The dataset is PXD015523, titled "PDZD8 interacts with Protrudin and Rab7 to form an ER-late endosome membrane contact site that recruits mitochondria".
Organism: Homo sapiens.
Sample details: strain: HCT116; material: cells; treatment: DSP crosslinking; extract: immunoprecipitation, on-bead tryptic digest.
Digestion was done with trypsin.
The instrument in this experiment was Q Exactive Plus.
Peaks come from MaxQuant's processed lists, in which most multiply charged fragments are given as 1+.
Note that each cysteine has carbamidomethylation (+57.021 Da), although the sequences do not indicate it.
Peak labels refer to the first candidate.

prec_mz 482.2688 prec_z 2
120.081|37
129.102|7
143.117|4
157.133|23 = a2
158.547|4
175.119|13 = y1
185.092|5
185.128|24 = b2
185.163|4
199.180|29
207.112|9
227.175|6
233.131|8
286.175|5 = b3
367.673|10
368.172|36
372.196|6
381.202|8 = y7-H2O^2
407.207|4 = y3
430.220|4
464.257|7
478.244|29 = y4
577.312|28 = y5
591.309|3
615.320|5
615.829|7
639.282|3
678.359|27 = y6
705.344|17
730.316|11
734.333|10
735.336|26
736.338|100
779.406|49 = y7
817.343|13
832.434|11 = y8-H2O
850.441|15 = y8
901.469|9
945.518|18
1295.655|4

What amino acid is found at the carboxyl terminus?
Arginine (R).

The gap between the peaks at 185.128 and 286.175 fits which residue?
The gap amounts to 101.047; the matching residue is threonine (T) at residue mass 101.048.

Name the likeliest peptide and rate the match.
LATTVATMR
Estimated confidence: 99%

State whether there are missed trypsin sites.
No missed cleavages.

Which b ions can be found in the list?
b2 and b3.

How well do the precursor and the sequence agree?
Calculated m/z 482.2682 implies an error of +1.2 ppm.